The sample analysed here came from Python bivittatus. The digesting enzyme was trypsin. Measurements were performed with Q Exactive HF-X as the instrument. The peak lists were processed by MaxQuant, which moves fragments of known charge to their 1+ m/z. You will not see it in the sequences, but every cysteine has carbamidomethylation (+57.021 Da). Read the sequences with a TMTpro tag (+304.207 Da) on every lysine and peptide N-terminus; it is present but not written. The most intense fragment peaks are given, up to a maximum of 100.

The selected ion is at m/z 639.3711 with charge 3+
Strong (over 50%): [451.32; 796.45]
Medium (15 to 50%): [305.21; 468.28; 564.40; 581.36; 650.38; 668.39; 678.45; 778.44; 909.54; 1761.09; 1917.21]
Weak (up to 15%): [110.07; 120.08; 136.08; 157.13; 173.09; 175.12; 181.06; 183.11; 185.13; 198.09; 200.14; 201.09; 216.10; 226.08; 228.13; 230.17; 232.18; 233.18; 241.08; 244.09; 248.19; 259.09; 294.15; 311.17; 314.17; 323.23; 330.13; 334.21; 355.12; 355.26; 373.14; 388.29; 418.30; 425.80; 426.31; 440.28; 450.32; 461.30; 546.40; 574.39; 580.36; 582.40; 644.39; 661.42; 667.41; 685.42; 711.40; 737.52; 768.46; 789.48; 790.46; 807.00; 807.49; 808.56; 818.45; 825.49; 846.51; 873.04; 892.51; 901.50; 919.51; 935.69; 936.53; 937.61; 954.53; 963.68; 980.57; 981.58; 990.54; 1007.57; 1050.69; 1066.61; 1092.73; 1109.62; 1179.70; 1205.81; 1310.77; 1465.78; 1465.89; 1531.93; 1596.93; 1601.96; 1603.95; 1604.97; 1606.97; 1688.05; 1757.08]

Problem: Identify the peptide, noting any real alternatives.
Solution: YLSQLAEENLK
ID confidence: 99%

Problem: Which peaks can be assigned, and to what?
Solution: imm Y at 136.08, internal LA-CO at 157.13, internal AE-CO at 173.09, internal LA at 185.13, internal SQ-H2O at 198.09, internal NL-CO at 200.14, internal AE at 201.09, internal SQ at 216.10, internal EN-H2O at 226.08, internal NL at 228.13, internal EE-H2O at 241.08, internal EN at 244.09, internal EE at 259.09, whole tag at 305.21, internal LAE at 314.17, internal AEE at 330.13, internal EEN-H2O at 355.12, internal EEN at 373.14, a1 at 440.28, y1 at 451.32, b1 at 468.28, y2-H2O at 546.40, y2 at 564.40, b2 at 581.36, b3-H2O at 650.38, y3-NH3 at 661.42, b3 at 668.39, y3 at 678.45, a4 at 768.46, b4-H2O at 778.44, y4-H2O at 789.48, y4-NH3 at 790.46, b4 at 796.45, y4 at 807.49, b5-NH3 at 892.51, b5 at 909.54, y5-NH3 at 919.51, y5 at 936.53, b6 at 980.57, y6-NH3 at 990.54, y6 at 1007.57, b7 at 1109.62, b10 at 1465.78

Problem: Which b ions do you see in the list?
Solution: b1, b2, b3, b4, b5, b6, b7 and b10.